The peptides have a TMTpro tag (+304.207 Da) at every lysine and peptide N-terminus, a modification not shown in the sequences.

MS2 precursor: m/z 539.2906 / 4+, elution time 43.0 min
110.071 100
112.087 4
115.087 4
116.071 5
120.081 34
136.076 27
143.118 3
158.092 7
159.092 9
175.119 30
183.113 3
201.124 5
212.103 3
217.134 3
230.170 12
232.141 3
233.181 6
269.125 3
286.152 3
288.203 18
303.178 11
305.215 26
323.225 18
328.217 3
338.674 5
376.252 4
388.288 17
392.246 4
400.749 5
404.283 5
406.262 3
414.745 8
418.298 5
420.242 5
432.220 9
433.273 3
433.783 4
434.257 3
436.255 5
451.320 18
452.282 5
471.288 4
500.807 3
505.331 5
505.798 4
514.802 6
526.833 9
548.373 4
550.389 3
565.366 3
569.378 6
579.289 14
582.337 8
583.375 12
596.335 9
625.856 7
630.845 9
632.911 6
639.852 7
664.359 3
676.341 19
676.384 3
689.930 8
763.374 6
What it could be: {"MRHVISYSLSPFEQR": "99%"}
Modifications: only the fixed ones | Explained intensity: 59% | Observed mass: 2153.133 Da
Marked peaks: 110.071 is immonium H, 120.081 is immonium F, 175.119 is y1, 136.076 is immonium Y, 305.215 is intact tag, 676.341 is y5, 579.289 is y4, 303.178 is y2, 432.220 is y3, 596.335 is b7 2+, 630.845 is b8-H2O 2+, 414.745 is b4 2+, 158.092 is y1-NH3, 639.852 is b8 2+, 763.374 is y6, 514.802 is b6 2+, 338.674 is y5 2+, 436.255 is b1, 201.124 is IS internal, 505.798 is b6-H2O 2+, 112.087 is immonium R-NH3, 471.288 is b5 2+, 286.152 is y2-NH3, 183.113 is IS-H2O internal

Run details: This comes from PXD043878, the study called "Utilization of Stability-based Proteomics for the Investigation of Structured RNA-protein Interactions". Derived from Homo sapiens. Sample conditions: strain: LNCaP; material: nuclear lysate. Cleaved with trypsin. Mass spectrometer Orbitrap Exploris 480, fragmentation HCD.